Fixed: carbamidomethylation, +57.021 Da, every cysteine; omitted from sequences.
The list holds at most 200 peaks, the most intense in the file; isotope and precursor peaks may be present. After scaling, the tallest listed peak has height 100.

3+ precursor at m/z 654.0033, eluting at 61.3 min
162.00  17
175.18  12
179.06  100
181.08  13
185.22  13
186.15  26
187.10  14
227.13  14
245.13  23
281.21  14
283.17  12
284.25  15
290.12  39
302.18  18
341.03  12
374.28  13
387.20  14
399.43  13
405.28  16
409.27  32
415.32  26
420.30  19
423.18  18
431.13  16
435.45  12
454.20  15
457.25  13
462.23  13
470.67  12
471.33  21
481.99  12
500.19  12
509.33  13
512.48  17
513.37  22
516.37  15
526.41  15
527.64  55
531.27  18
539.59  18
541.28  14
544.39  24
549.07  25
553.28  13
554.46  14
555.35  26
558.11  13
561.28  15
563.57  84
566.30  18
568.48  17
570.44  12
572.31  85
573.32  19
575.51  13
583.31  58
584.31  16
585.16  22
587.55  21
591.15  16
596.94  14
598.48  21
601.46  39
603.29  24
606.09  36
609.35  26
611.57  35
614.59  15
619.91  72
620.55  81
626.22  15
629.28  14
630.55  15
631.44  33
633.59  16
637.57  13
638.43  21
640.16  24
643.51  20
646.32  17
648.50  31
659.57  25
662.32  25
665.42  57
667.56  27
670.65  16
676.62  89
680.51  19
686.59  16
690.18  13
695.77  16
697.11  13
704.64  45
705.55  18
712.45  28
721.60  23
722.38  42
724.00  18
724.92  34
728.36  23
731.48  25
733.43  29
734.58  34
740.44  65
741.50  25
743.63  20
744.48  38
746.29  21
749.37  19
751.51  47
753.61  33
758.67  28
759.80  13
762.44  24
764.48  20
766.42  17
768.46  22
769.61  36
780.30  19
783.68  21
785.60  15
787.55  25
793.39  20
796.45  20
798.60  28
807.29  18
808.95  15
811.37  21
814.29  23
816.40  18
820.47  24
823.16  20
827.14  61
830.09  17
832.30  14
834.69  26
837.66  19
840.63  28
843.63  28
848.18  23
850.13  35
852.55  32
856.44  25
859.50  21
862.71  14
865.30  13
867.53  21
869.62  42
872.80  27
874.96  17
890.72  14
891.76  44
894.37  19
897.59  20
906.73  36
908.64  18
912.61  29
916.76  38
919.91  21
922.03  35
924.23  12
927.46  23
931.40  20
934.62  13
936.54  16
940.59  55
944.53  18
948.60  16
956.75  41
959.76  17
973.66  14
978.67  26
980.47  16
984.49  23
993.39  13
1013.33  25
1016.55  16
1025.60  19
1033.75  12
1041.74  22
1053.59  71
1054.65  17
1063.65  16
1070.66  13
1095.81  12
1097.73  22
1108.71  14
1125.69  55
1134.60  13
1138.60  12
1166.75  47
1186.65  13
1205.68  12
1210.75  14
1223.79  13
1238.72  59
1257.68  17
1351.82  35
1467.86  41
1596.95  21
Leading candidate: GKPLAGRNLFALLGEDEC
Confidence in the match: 99%
Calculated monoisotopic mass: 1958.9884 Da
Backbone bonds with an ion: 12 of 17
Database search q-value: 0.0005
Species: Pogona vitticeps
Peaks accounted for: 179.06 y1, 186.15 b2, 283.17 b3, 423.18 y3, 563.57 b11 2+, 609.35 y5, 619.91 b12 2+, 676.62 b13 2+, 680.51 b7, 722.38 y6, 769.61 b15 2+, 827.14 b16 2+, 891.76 b17 2+, 906.73 y8, 1053.59 y9, 1125.69 b11, 1166.75 y10, 1238.72 b12, 1351.82 b13

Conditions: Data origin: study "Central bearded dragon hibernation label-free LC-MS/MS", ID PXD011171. The sample material stems from Pogona vitticeps. Enzymatic digestion was performed using trypsin. The data come from Orbitrap Fusion Lumos. Low-resolution MS/MS; allow 0.5 m/z on fragment masses.